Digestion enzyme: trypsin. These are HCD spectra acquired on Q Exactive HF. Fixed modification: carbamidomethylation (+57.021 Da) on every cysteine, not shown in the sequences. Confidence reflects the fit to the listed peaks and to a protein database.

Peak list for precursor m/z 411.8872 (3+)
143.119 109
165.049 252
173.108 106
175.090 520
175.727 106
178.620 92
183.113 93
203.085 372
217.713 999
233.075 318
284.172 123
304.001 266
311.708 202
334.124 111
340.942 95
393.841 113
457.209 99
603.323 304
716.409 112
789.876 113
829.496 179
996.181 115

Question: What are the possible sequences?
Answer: AMAMLIATFHK (firm, 99%)

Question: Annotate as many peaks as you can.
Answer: 284.17 [y2], 603.32 [y5], 716.41 [y6], 829.50 [y7], 203.09 [b2], 175.09 [a2], 334.12 [int(MAM)]

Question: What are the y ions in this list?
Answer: y2, y5, y6 and y7.

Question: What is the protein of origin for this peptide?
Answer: Protein S100 (icn2, A3FKT8), residues 11 to 21; it is shared, with other genes numbering 1.